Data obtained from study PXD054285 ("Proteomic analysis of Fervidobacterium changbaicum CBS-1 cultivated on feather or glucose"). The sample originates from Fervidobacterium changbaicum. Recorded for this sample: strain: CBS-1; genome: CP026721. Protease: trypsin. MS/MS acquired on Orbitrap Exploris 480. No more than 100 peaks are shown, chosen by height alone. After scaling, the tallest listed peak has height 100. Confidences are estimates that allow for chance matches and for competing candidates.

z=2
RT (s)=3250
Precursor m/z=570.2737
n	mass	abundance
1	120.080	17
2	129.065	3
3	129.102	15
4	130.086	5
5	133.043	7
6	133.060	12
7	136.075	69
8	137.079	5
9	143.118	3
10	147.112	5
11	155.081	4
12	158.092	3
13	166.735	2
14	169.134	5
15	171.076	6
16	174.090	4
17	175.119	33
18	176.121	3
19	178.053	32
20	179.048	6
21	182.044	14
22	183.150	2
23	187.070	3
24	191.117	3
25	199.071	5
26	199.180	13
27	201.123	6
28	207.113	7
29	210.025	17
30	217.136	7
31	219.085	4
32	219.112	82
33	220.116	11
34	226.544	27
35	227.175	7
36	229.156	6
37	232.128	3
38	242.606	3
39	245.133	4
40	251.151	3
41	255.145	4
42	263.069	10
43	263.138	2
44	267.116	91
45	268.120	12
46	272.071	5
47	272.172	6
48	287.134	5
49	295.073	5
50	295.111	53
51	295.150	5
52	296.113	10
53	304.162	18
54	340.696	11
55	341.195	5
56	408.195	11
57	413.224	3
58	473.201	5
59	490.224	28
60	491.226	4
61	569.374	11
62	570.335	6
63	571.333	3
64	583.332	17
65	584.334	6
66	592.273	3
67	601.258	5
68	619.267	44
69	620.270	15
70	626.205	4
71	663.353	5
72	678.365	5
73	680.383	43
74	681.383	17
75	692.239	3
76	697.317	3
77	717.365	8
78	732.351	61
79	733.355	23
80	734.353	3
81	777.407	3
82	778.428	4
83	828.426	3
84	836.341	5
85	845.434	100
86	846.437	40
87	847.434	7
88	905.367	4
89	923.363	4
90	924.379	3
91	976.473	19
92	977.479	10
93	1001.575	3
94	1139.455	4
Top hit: YMLLEGEER (high)
Calculated monoisotopic mass: 1138.5329 Da
Bond coverage: 7 of 8
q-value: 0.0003
Protein: HEAT repeat-containing protein (CBS1_04115, A0ABX5QRH7)
Position in protein: 154-162
Order not shown by the fragments: G6-E7
Identified fragments: imm. Y 136.075, imm. Y M+1 137.079, y1-NH3 158.092, y1 175.119, y1 M+1 176.121, int EG 187.070, int LL-CO 199.180, int ML-CO 217.136, int LL 227.175, int ML 245.133, a2 267.116, a2 M+1 268.120, y2-NH3 287.134, b2 295.111, b2 M+1 296.113, y2 304.162, b3 408.195, y4-NH3 473.201, y4 490.224, y4 M+1 491.226, y5-H2O 601.258, y5 619.267, y5 M+1 620.270, y6 732.351, y6 M+1 733.355, y6 M+2 734.353, y7 845.434, y7 M+1 846.437, y7 M+2 847.434, y8 976.473, y8 M+1 977.479